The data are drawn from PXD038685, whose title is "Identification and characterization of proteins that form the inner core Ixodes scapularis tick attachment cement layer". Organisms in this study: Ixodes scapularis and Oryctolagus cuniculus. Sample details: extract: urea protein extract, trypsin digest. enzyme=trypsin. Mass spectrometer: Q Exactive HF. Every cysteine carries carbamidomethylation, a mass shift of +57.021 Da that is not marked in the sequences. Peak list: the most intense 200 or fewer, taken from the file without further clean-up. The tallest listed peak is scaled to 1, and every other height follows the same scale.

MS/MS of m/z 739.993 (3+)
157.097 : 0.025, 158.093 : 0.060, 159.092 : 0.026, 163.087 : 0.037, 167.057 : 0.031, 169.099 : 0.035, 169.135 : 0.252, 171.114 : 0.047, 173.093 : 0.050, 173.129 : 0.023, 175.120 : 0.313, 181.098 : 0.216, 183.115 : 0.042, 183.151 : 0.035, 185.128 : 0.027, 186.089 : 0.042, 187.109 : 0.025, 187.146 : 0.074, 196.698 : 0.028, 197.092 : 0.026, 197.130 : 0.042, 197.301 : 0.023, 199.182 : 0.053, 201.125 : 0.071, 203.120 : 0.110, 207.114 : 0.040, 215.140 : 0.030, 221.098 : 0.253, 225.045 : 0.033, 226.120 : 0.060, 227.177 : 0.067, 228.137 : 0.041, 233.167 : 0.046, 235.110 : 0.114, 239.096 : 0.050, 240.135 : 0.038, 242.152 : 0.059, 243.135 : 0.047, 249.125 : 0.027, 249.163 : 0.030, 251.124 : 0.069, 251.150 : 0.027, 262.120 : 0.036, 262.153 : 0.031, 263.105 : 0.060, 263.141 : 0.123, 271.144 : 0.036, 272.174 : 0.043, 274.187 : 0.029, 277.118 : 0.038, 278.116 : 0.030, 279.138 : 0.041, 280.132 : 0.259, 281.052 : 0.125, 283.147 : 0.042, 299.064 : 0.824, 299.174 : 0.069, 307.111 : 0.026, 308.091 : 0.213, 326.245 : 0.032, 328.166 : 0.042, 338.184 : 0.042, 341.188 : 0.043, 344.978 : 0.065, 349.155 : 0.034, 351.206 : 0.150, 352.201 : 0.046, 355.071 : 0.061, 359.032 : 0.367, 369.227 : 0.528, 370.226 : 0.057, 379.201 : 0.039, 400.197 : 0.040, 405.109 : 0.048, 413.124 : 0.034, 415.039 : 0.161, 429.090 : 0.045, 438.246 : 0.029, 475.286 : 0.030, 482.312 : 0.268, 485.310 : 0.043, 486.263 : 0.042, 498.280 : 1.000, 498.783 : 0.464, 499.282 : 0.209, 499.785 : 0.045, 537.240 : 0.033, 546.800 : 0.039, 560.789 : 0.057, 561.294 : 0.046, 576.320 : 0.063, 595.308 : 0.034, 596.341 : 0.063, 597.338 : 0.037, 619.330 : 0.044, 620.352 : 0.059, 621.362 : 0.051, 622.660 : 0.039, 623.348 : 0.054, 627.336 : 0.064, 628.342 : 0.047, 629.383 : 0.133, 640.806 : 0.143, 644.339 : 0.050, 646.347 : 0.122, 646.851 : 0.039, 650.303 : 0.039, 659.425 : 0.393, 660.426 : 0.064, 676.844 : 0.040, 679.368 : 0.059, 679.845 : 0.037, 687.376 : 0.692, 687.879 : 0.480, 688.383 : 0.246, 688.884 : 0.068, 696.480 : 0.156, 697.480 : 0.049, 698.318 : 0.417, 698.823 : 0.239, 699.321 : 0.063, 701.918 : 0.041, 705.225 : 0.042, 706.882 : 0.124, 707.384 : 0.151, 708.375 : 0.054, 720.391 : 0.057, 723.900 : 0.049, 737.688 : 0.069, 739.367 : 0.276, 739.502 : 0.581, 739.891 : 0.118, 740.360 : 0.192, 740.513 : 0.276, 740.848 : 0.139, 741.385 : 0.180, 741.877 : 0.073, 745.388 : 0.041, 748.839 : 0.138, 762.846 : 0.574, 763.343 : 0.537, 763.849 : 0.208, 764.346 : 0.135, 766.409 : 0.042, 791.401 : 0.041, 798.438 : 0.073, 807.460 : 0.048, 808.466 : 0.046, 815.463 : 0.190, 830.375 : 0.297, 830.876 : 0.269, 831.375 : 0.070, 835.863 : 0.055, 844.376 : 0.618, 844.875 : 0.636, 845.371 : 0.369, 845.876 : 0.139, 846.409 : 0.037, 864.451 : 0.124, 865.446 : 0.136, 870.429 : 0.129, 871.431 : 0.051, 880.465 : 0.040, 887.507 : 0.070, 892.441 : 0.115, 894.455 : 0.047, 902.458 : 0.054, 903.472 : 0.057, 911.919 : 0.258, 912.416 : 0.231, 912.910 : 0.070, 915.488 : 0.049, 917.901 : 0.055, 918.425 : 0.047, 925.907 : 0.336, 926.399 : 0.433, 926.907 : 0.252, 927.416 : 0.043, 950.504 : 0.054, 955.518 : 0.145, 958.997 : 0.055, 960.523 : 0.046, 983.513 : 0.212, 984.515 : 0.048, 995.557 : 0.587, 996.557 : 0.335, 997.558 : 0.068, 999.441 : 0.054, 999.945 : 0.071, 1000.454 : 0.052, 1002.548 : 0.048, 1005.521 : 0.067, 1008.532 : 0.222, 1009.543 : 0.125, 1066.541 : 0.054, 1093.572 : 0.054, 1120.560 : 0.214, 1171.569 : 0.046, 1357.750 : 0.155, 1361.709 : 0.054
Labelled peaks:
y2+	221.098
b3+	400.197
b7+	870.429
b8+	983.513
b9++	560.789
b10++	640.806
b11++	698.318
b12++	762.846
b13++	844.376
b14++	925.907
b15++	999.441
b13-NH3++	835.863
a8+	955.518
imm W	159.092
b9++ iso1	561.294
b11++ iso1	698.823
b11++ iso2	699.321
b12++ iso1	763.343
b12++ iso2	763.849
b12++ iso3	764.346
b13++ iso1	844.875
b13++ iso2	845.371
b13++ iso3	845.876
b7+ iso1	871.431
b8+ iso1	984.515
b15++ iso1	999.945
b15++ iso2	1000.454
Proposed peptide: RNEIGWNIHCDEYYFMA
Confidence: firm
Other candidates: none
Calculated mass: 2216.9408 Da
Matched intensity: 22%
Bonds covered: 10 of 16